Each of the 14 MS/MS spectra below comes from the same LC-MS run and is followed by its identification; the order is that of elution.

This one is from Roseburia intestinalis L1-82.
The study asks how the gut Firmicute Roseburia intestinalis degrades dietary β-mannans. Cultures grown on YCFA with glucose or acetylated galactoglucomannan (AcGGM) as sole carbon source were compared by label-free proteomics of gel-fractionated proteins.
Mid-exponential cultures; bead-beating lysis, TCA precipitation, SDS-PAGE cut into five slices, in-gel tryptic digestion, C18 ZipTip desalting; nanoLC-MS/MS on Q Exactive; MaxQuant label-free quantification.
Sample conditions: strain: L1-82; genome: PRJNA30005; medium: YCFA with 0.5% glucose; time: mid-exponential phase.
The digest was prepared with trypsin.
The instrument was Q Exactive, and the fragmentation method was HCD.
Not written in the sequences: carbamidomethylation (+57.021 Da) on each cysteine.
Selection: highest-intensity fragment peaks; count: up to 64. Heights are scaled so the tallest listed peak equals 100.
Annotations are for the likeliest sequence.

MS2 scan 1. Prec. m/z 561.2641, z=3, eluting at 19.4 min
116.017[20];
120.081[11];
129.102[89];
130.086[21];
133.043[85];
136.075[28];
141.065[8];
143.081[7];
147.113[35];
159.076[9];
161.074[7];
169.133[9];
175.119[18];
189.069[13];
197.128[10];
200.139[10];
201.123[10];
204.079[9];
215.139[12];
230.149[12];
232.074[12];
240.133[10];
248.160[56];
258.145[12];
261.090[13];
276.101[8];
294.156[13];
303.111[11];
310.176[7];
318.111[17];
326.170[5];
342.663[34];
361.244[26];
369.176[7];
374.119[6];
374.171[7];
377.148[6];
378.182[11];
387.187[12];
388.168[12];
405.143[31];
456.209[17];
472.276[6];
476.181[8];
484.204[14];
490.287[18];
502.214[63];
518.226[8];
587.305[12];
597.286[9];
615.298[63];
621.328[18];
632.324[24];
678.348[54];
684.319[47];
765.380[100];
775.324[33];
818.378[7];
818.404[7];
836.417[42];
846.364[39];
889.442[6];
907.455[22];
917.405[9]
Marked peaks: 147.113 y1+ +K; 248.160 y2+ +T; 361.244 y3+ +I; 490.287 y4+ +E; 621.328 y5+ +M; 678.348 y6+ +G; 765.380 y7+ +S; 836.417 y8+ +A; 907.455 y9+ +A; 258.145 b2+ +KE; 387.187 b3+ +E; 502.214 b4+ +D; 615.298 b5+ +I; 775.324 b6+ +C; 388.168 b6++; 846.364 b7+ +A; 917.405 b8+ +A; 129.102 y1-H2O+; 130.086 y1-NH3+; 472.276 y4-H2O+; 818.404 y8-H2O+; 889.442 y9-H2O+; 240.133 b2-H2O+; 369.176 b3-H2O+; 484.204 b4-H2O+; 597.286 b5-H2O+; 230.149 a2+; 587.305 a5+; 141.065 int AS-H2O; 143.081 int AA; 159.076 int AS; 161.074 int GM-CO; 189.069 int GM; 197.128 int IT-H2O; 204.079 int CA-CO; 215.139 int IT; 232.074 int CA; 261.090 int ME; 276.101 int SGM; 303.111 int CAA; 318.111 int GME; 374.119 int EED; 374.171 int MEI; 405.143 int SGME; 133.043 imm(C(cam))
Best candidate: KEEDICAASGMEITK (99%)
Mass error: +0.4 ppm | Explained intensity: 79% | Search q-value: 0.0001 | Source protein: 6-phosphogluconolactonase (pgl_2, C7GD36)

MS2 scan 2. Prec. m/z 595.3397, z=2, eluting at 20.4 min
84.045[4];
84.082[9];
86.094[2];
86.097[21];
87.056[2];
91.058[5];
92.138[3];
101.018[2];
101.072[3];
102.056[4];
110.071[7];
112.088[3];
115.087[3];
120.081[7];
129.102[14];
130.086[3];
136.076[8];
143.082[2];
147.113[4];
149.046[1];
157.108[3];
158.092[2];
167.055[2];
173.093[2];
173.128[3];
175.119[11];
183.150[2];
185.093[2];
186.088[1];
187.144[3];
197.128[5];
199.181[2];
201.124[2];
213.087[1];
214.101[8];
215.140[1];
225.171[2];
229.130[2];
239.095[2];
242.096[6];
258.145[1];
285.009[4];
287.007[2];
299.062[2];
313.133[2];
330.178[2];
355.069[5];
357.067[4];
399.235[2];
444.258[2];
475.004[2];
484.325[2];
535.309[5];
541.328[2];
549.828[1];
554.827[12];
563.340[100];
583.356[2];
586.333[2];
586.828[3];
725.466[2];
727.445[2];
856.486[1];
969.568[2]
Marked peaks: 175.119 y1+ +R; 399.235 b3+ +RIE; 583.356 b5+ +IA; 157.108 y1-H2O+; 158.092 y1-NH3+; 229.130 y2-NH3+; 330.178 y3-NH3+; 727.445 y7-CH4SO+; 856.486 y8-CH4SO+; 969.568 y9-CH4SO+; 563.340 precursor-CH4SO++; 586.333 precursor-H2O++; 586.828 precursor-NH3++; 84.045 imm(E-H2O); 86.097 imm(L/I); 102.056 imm(E); 112.088 imm(R-NH3)
Best candidate: RIEIAM(+15.99)ITAR (90%)
Mass error: -0.0 ppm | Explained intensity: 49% | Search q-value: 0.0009 | Source protein: Lipopolysaccharide export system ATP-binding protein LptB (lptB_1, C7GG34)

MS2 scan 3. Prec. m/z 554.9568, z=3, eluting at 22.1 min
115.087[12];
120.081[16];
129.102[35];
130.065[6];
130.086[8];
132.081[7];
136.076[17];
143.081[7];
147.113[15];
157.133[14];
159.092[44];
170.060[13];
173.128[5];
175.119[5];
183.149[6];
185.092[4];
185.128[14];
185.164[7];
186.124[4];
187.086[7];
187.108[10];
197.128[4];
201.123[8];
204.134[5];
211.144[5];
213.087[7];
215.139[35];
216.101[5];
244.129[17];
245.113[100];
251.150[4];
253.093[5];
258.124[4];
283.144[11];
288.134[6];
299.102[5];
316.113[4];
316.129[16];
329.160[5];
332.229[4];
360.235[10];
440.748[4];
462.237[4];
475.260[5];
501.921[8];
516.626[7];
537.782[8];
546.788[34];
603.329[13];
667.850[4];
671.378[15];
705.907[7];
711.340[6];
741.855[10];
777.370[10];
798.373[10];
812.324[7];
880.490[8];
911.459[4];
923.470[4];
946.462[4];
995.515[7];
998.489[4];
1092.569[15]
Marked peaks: 147.113 y1+ +K; 332.229 y3+ +GK; 880.490 y8+; 440.748 y8++; 995.515 y9+ +D; 1092.569 y10+ +P; 546.788 y10++; 603.329 y11++ +L; 667.850 y12++ +E; 143.081 b2+ +AA; 329.160 b3+ +W; 129.102 y1-H2O+; 130.086 y1-NH3+; 537.782 y10-H2O++; 115.087 a2+; 462.237 int FKEG; 120.081 imm(F); 159.092 imm(W)
Best candidate: AAWELPDGSFKEGKK (98%)
Mass error: +4.4 ppm | Explained intensity: 34% | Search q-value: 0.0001

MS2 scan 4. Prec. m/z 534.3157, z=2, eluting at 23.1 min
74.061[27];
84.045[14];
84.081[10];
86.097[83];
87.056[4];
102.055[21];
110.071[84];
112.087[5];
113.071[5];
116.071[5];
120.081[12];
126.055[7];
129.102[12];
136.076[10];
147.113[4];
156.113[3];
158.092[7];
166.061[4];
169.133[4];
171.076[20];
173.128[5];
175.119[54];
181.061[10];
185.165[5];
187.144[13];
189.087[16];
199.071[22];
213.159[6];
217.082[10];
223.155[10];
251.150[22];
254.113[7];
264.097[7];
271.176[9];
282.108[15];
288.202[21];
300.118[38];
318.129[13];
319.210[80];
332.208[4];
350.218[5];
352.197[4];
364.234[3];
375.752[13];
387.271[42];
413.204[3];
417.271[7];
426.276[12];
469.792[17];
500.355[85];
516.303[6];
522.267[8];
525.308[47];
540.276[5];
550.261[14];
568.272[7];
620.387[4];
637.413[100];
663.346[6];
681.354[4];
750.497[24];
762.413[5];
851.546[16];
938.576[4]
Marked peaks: 175.119 y1+ +R; 288.202 y2+ +L; 387.271 y3+ +V; 500.355 y4+ +L; 568.272 b6+; 681.354 b7+ +L; 158.092 y1-NH3+; 271.176 y2-NH3+; 550.261 b6-H2O+; 663.346 b7-H2O+; 762.413 b8-H2O+; 540.276 a6+; 525.308 precursor-H2O++; 84.045 imm(Q-NH3); 86.097 imm(L/I); 112.087 imm(R-NH3)
Best candidate: GAVDQPLVLR (85%)
Mass error: +3.1 ppm | Explained intensity: 36% | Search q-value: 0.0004 | Source protein: ATP-dependent RNA helicase CshA (ROSINTL182_06956, C7GAM6)

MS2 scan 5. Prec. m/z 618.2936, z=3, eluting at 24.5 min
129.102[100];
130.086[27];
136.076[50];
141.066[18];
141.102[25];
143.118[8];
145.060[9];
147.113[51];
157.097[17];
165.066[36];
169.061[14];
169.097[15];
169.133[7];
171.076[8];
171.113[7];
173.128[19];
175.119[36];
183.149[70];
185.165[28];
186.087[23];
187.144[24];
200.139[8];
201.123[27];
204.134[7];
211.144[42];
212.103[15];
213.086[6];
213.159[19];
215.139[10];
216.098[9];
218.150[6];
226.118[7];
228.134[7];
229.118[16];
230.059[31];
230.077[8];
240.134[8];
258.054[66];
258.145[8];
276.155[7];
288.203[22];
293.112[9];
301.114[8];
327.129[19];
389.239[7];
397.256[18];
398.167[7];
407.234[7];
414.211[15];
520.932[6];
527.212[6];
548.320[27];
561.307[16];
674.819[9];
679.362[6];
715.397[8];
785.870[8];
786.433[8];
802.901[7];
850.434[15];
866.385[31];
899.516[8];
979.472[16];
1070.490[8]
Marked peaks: 147.113 y1+ +K; 276.155 y2+ +E; 389.239 y3+ +L; 850.434 y7+; 785.870 y13++; 169.097 b2+ +AP; 398.167 b4+ +ND; 129.102 y1-H2O+; 130.086 y1-NH3+; 258.145 y2-H2O+; 715.397 y6-CH4SO+; 786.433 y7-CH4SO+; 899.516 y8-CH4SO+; 141.102 a2+; 136.076 imm(Y)
Best candidate: APNDAEYEIAM(+15.99)KDLEK (90%)
Mass error: +1.6 ppm | Explained intensity: 29% | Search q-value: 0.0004 | Source protein: Transketolase 1 (tktA, C7GFA3)

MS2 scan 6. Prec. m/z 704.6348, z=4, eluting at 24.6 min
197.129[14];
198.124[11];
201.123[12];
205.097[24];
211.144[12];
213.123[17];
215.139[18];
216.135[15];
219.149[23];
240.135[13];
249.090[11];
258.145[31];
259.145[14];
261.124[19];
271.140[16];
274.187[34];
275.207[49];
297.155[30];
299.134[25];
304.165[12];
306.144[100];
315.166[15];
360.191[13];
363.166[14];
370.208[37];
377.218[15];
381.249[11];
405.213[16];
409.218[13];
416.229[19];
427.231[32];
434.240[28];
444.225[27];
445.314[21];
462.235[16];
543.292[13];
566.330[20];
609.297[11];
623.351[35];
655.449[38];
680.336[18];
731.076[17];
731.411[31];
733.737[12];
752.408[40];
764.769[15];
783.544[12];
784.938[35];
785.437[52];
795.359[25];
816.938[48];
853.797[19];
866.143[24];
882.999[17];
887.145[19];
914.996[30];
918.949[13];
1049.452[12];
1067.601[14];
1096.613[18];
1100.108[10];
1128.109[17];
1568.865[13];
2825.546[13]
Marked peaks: 275.207 y2+ +KK; 445.314 y4+ +GI; 655.449 y6+ +PL; 783.544 y7+ +K; 816.938 y14++; 914.996 y16++ +PV; 1128.109 y21++; 752.408 y21+++; 785.437 y22+++ +V; 887.145 y25+++ +TGF; 258.145 b3+ +GVT; 315.166 b4+ +G; 462.235 b5+ +F; 1568.865 y14-CH4SO+; 784.938 y14-CH4SO++; 882.999 y16-CH4SO++; 240.135 b3-H2O+; 297.155 b4-H2O+; 444.225 b5-H2O+; 543.292 b6-H2O+; 434.240 a5+; 299.134 int GPGS; 304.165 int GFV; 306.144 int TGF; 370.208 int PGSK; 381.249 int PLGI; 405.213 int VTGF; 566.330 int PGSKPV
Best candidate: GVTGFVGPGSKPVPLTDM(+15.99)EM(+15.99)KPLGIKK (90%)
Mass error: +2.7 ppm | Explained intensity: 55% | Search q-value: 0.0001 | Source protein: Transcription termination/antitermination protein NusG (nusG, C7G6S7)

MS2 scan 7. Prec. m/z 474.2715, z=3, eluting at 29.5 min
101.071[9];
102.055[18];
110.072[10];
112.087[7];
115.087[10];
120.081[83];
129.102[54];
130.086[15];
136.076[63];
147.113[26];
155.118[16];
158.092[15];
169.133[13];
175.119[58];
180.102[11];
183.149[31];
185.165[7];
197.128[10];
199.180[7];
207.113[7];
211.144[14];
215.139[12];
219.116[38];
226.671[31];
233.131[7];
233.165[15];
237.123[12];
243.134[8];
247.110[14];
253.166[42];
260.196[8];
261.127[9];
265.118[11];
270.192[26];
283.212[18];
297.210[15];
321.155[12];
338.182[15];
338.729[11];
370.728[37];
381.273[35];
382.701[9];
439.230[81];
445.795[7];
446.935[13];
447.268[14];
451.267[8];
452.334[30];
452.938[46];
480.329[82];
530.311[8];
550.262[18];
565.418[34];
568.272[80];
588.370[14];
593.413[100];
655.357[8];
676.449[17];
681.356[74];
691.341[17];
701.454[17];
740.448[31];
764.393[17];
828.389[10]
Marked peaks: 175.119 y1+ +R; 338.182 y2+ +Y; 439.230 y3+ +T; 568.272 y4+ +E; 681.356 y5+ +L; 828.389 y6+ +M(+15.99); 270.192 b2+ +LR; 480.329 b4+ +PI; 593.413 b5+ +L; 297.210 b5++; 740.448 b6+ +M(+15.99); 370.728 b6++; 158.092 y1-NH3+; 321.155 y2-NH3+; 550.262 y4-H2O+; 764.393 y6-CH4SO+; 253.166 b2-NH3+; 676.449 b6-CH4SO+; 452.334 a4+; 565.418 a5+; 452.938 precursor-CH4SO+++; 183.149 int PI-CO; 211.144 int PI; 215.139 int LE-CO; 233.131 int LM(+15.99)-CO; 237.123 int TY-CO; 243.134 int LE; 247.110 int TY-H2O; 261.127 int LM(+15.99); 265.118 int TY; 102.055 imm(E); 112.087 imm(R-NH3); 136.076 imm(Y)
Best candidate: LRPILM(+15.99)LETYR (99%)
Mass error: +1.3 ppm | Explained intensity: 66% | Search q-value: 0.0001 | Source protein: Farnesyl diphosphate synthase (RIL182_01733, C7GCD1)

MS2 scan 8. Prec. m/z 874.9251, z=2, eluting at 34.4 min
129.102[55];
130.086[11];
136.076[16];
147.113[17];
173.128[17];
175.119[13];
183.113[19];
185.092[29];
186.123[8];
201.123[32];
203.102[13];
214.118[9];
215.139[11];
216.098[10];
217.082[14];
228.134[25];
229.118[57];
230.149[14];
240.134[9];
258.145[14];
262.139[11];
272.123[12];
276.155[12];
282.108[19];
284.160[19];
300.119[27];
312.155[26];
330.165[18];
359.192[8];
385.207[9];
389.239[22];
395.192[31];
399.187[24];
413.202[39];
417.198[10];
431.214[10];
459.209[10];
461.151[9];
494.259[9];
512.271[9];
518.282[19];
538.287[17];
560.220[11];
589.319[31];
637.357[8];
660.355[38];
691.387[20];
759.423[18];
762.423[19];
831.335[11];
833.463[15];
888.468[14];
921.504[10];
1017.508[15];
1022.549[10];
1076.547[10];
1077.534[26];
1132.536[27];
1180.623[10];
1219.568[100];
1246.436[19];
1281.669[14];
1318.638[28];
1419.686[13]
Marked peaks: 147.113 y1+ +K; 276.155 y2+ +E; 389.239 y3+ +L; 518.282 y4+ +E; 589.319 y5+ +A; 660.355 y6+ +A; 759.423 y7+ +V; 888.468 y8+ +E; 1017.508 y9+ +E; 1132.536 y10+ +D; 1219.568 y11+ +S; 1318.638 y12+ +V; 1419.686 y13+ +T; 229.118 b2+ +ID; 330.165 b3+ +T; 431.214 b4+ +T; 129.102 y1-H2O+; 130.086 y1-NH3+; 258.145 y2-H2O+; 312.155 b3-H2O+; 413.202 b4-H2O+; 512.271 b5-H2O+; 201.123 a2+; 185.092 int TT-H2O; 203.102 int TT; 217.082 int DT; 272.123 int AAE; 385.207 int AAEL; 417.198 int DTTV; 461.151 int SDEE
Best candidate: IDTTVSDEEVAAELEK (99%)
Mass error: -0.4 ppm | Explained intensity: 58% | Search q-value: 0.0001 | Source protein: Trigger factor (tig, C7GE02)
Apparently also in the isolation window: TKELLNKVNTSITSATGNIVYLDK [z=3] - 230.149 b2+; 262.139 y2+; 359.192 b3+; 538.287 y4+; 637.357 y5+; 921.504 y8+; 1022.549 y9+; 1180.623 y11+; 1281.669 y12+

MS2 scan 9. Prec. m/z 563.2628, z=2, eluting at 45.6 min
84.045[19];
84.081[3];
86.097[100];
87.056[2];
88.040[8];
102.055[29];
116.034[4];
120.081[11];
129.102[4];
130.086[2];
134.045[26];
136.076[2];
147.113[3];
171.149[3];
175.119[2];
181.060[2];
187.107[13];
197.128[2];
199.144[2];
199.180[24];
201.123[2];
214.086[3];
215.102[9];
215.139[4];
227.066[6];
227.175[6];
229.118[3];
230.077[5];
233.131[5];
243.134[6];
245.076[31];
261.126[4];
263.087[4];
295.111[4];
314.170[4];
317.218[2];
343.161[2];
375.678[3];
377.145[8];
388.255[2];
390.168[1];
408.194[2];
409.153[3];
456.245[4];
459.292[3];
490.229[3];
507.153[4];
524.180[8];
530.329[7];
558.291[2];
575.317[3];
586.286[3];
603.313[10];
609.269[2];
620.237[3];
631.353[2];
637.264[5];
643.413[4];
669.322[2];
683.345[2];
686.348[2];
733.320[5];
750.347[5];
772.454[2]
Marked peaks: 134.045 y1+ +D; 263.087 y2+ +E; 227.175 b2+ +LI; 456.245 b4+ +DN; 603.313 b5+ +F; 750.347 b6+ +M(+15.99); 116.034 y1-H2O+; 245.076 y2-H2O+; 586.286 b5-NH3+; 686.348 b6-CH4SO+; 733.320 b6-NH3+; 199.180 a2+; 575.317 a5+; 201.123 int ID-CO; 215.139 int IE-CO; 229.118 int ID; 230.077 int DN; 233.131 int M(+15.99)I-CO; 243.134 int IE; 261.126 int M(+15.99)I; 295.111 int FM(+15.99); 343.161 int IDN; 377.145 int DNF; 390.168 int M(+15.99)IE; 408.194 int FM(+15.99)I; 409.153 int NFM(+15.99); 490.229 int IDNF; 524.180 int DNFM(+15.99); 84.045 imm(E-H2O); 86.097 imm(L/I); 87.056 imm(N); 88.040 imm(D); 102.055 imm(E); 120.081 imm(F)
Best candidate: LIDNFM(+15.99)IED (99%)
Mass error: +4.5 ppm | Explained intensity: 78% | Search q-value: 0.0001 | Source protein: Pantothenate synthetase (panC, C7GCJ0)

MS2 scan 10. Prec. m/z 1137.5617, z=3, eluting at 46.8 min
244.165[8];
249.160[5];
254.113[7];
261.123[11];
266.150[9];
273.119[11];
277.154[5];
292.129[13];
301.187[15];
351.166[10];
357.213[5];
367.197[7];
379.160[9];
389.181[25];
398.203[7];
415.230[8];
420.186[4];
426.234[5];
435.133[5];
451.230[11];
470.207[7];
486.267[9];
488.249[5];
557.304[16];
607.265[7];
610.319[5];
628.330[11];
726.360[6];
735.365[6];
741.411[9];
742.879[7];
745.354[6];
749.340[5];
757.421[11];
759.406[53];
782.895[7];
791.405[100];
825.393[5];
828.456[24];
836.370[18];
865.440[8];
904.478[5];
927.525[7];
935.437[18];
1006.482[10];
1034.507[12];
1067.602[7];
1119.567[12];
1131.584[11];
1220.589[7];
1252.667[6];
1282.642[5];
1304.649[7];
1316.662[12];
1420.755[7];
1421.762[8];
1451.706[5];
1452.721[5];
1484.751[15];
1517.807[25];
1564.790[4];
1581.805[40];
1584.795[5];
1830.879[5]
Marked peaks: 244.165 y2+ +PK; 301.187 y3+ +G; 415.230 y4+ +N; 486.267 y5+ +A; 557.304 y6+ +A; 757.421 y8+ +SI; 828.456 y9+ +A; 927.525 y10+ +V; 1131.584 y12+ +GM(+15.99); 1316.662 y14+ +GQ; 1484.751 y16+ +PA; 742.879 y16++; 1581.805 y17+ +P; 791.405 y17++; 379.160 b4+; 1006.482 b11+; 1119.567 b12+ +I; 398.203 y4-NH3+; 1252.667 y14-CH4SO+; 1420.755 y16-CH4SO+; 1517.807 y17-CH4SO+; 1564.790 y17-NH3+; 759.406 y17-CH4SO++; 782.895 y17-NH3++; 745.354 b8-H2O+; 351.166 a4+; 249.160 int IY-CO; 261.123 int YP; 266.150 int PPA; 273.119 int QSG; 277.154 int IY; 292.129 int YQ; 357.213 int ISGV; 389.181 int GAYP; 420.186 int SGQF; 451.230 int PPAGQ; 1421.762 y16-CH4SO+ M+1
Best candidate: SGAYPSSISGVIYQSGQFPPAGQGM(+15.99)VASIAANGPK (90%)
Mass error: +0.6 ppm | Explained intensity: 74% | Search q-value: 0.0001 | Source protein: SH3 domain protein (sleB_3, C7G5R8)

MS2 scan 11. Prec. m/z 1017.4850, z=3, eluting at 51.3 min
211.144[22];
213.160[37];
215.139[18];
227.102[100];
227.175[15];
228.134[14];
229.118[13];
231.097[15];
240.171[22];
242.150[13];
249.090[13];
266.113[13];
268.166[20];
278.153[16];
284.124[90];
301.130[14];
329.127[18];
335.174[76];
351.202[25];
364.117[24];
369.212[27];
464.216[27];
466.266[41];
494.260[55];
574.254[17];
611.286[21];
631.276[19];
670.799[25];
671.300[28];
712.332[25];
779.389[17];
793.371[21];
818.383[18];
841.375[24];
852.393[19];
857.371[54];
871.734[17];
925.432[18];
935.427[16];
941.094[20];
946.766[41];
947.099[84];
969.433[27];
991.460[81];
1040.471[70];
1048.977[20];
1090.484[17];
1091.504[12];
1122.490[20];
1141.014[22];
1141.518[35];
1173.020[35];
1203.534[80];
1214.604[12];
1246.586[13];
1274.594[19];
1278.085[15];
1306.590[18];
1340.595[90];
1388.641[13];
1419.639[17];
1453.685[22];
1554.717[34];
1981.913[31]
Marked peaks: 278.153 y2+ +MK; 335.174 y3+ +G; 464.216 y4+ +E; 611.286 y5+ +F; 712.332 y6+ +T; 841.375 y7+ +E; 969.433 y8+ +Q; 1040.471 y9+ +A; 1203.534 y10+ +Y; 1340.595 y11+ +H; 670.799 y11++; 1453.685 y12+ +L; 1554.717 y13+ +T; 1981.913 y17+; 991.460 y17++; 1048.977 y18++ +D; 1122.490 y19++ +M(+15.99); 1173.020 y20++ +T; 1278.085 y22++ +PI; 1306.590 y23++ +G; 1419.639 y25++ +PE; 946.766 y25+++; 213.160 b2+ +IV; 1141.014 y20-CH4SO++; 1274.594 y23-CH4SO++; 211.144 int PI; 215.139 int IT; 227.102 int PE; 231.097 int ET; 249.090 int TM(+15.99); 266.113 int PEG-H2O; 268.166 int GPI; 284.124 int PEG; 301.130 int HY; 329.127 int PAC; 364.117 int TM(+15.99)D; 369.212 int GPIT; 494.260 int PEGPI; 574.254 int PITM(+15.99)D; 671.300 y11++ M+1; 947.099 y25+++ M+1; 1141.518 y20-CH4SO++ M+1
Best candidate: IVPEGPITM(+15.99)DPACVTLHYAQETFEGMK (99%)
Mass error: +3.2 ppm | Explained intensity: 78% | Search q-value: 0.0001

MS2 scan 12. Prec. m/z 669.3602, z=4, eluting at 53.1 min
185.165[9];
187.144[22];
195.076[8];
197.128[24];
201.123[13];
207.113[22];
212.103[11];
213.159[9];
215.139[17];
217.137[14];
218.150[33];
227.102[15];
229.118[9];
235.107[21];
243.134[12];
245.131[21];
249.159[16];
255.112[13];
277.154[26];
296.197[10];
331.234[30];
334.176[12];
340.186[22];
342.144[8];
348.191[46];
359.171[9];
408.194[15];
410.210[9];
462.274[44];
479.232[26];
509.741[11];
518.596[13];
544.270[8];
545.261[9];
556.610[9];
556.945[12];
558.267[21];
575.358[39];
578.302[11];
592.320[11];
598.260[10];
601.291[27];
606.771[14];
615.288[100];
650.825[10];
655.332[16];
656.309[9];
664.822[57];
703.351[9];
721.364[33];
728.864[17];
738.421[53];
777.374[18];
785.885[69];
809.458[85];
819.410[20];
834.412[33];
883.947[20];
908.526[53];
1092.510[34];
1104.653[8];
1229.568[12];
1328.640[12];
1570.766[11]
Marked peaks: 218.150 y2+ +AK; 331.234 y3+ +I; 462.274 y4+ +M; 575.358 y5+ +L; 738.421 y6+ +Y; 809.458 y7+ +A; 908.526 y8+ +V; 1104.653 y10+ +PV; 212.103 b2+ +NP; 359.171 b3+ +F; 703.351 b6+ +STR; 1092.510 b9+ +PYE; 1229.568 b10+ +H; 615.288 b10++; 1328.640 b11+ +V; 664.822 b11++; 721.364 b12++ +L; 1570.766 b13+ +E; 785.885 b13++; 834.412 b14++ +P; 556.610 b14+++; 883.947 b15++ +V; 201.123 y2-NH3+; 195.076 b2-NH3+; 342.144 b3-NH3+; 606.771 b10-NH3++; 656.309 b11-NH3++; 777.374 b13-NH3++; 185.165 int VL-CO; 197.128 int PV; 207.113 int FS-CO; 213.159 int VL; 215.139 int LE-CO; 217.137 int LM-CO; 227.102 int EP; 235.107 int FS; 243.134 int LE; 245.131 int LM; 249.159 int YL-CO; 277.154 int YL; 296.197 int PVV; 334.176 int VAY; 340.186 int LEP; 348.191 int AYL; 408.194 int YLM; 479.232 int AYLM; 556.945 b14+++ M+1
Best candidate: NPFSTRPYEHVLEPVVAYLMIAK (99%)
Mass error: +4.8 ppm | Explained intensity: 83% | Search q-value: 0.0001 | Source protein: CDP-glucose 4,6-dehydratase (rfbG, C7G9D2)

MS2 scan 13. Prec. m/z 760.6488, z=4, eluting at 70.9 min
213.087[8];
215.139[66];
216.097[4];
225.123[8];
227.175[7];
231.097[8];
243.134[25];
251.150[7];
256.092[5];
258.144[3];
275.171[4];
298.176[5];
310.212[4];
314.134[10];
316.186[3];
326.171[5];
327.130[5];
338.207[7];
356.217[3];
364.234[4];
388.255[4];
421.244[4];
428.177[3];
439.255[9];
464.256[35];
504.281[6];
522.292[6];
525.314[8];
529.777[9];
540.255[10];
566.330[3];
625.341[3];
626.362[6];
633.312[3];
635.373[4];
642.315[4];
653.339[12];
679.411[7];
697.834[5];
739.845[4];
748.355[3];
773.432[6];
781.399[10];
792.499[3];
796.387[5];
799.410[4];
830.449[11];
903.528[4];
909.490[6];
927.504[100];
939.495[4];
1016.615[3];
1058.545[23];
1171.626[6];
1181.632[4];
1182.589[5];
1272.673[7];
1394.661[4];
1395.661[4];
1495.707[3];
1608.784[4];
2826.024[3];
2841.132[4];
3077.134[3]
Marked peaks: 275.171 y2+ +QK; 388.255 y3+ +L; 525.314 y4+ +H; 626.362 y5+ +T; 773.432 y6+ +F; 830.449 y7+ +G; 927.504 y8+ +P; 464.256 y8++; 1058.545 y9+ +M; 529.777 y9++; 1171.626 y10+ +I; 1272.673 y11+ +T; 243.134 b2+ +EL; 356.217 b3+ +L; 258.144 y2-NH3+; 909.490 y8-H2O+; 225.123 b2-H2O+; 338.207 b3-H2O+; 439.255 b4-H2O+; 903.528 b8-H2O+; 1016.615 b9-H2O+; 215.139 a2+; 213.087 int TE-H2O; 216.097 int NT; 227.175 int LL; 231.097 int TE; 251.150 int LH; 298.176 int LTT-H2O; 316.186 int LTT; 364.234 int ILH; 540.255 int PGFTH; 653.339 int PGFTHL
Best candidate: ELLTTILHIMEENTETIMPGFTHLQK (90%)
Mass error: +6.7 ppm | Explained intensity: 75% | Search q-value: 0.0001 | Source protein: Argininosuccinate lyase (argH, C7GFF3)

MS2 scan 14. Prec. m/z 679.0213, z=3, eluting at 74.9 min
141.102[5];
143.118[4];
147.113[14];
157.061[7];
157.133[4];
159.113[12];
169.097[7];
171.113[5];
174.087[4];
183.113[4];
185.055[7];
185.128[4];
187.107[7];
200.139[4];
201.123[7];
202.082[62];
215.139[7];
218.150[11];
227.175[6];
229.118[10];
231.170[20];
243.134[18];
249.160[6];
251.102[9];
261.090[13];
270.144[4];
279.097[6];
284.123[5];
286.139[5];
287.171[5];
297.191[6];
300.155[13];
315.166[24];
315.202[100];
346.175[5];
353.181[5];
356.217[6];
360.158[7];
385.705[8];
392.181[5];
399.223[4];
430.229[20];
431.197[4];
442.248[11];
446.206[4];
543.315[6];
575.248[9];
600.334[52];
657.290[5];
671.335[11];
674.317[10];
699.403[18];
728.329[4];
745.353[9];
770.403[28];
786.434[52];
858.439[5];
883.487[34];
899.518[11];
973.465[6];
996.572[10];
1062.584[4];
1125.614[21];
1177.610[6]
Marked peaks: 147.113 y1+ +K; 218.150 y2+ +A; 315.202 y3+ +P; 430.229 y4+ +D; 543.315 y5+ +I; 600.334 y6+ +G; 699.403 y7+ +V; 786.434 y8+ +S; 899.518 y9+ +L; 1062.584 y10+ +Y; 1177.610 y11+ +D; 202.082 b2+ +SN; 315.166 b3+ +I; 446.206 b4+ +M; 575.248 b5+ +E; 674.317 b6+ +V; 745.353 b7+ +A; 858.439 b8+ +L; 973.465 b9+ +D; 200.139 y2-H2O+; 201.123 y2-NH3+; 297.191 y3-H2O+; 185.055 b2-NH3+; 657.290 b6-NH3+; 728.329 b7-NH3+; 174.087 a2+; 287.171 a3+; 141.102 int PA-CO; 143.118 int VA-CO; 157.133 int AL-CO; 159.113 int SV-CO; 169.097 int PA; 171.113 int VA; 185.128 int AL; 187.107 int SV; 229.118 int EV; 251.102 int DY-CO; 261.090 int ME; 279.097 int DY; 284.123 int DPA; 286.139 int GID; 300.155 int EVA; 360.158 int MEV; 392.181 int LDY; 399.223 int VALD; 431.197 int MEVA
Best candidate: SNIMEVALDYLSVGIDPAK (99%)
Mass error: +3.8 ppm | Explained intensity: 74% | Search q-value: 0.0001
Apparently also in the isolation window: KGDGALEVLLELV [z=2] - 231.170 y2+; 671.335 b7+; 770.403 b8+; 883.487 b9+; 996.572 b10+; 1125.614 b11+